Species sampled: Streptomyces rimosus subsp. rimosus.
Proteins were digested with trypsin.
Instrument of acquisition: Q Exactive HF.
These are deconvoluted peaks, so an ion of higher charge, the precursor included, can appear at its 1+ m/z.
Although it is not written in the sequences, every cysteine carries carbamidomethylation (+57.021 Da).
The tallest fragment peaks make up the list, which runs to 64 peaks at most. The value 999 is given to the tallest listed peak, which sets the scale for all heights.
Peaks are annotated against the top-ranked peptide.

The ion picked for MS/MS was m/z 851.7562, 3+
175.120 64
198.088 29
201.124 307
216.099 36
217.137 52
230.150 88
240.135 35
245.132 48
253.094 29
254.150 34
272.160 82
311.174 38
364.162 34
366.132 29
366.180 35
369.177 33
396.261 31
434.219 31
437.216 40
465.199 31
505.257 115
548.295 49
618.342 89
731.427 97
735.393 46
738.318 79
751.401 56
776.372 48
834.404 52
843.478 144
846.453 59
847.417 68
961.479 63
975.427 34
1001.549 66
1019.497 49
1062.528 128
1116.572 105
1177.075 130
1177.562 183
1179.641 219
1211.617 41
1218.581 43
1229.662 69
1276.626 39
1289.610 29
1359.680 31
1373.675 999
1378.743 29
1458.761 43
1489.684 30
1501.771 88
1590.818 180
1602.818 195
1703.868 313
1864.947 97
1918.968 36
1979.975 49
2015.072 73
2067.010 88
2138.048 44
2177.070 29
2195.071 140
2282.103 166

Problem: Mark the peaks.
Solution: 175.12 y1; 198.09 int. ASG-H2O; 201.12 b2; 216.10 int. ASG; 230.15 int. TK; 254.15 b3-H2O; 272.16 b3; 366.13 int. SDY; 434.22 y3; 465.20 int. SDYV; 505.26 y4; 618.34 y5; 731.43 y6; 846.45 y7; 961.48 y8; 1062.53 y9; 1177.08 y22(2+); 1177.56 y10; 1276.63 y11; 1359.68 b14-NH3; 1373.68 y12; 1501.77 y13; 1602.82 y14; 1864.95 y16; 1979.98 y17; 2067.01 y18; 2138.05 y19; 2177.07 y20-H2O; 2195.07 y20; 2282.10 y21

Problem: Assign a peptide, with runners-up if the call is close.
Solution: SLASGASDYVTKPVDTDDLIACVR
Reliability: 99%

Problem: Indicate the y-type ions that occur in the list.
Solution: y1, y3, y4, y5, y6, y7, y8, y9, y10, y11, y12, y13, y14, y16, y17, y18, y19, y20, y21 and y22.

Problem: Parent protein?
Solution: histidine kinase (barA1, A0ABY3YRU7), residues 1402 to 1425.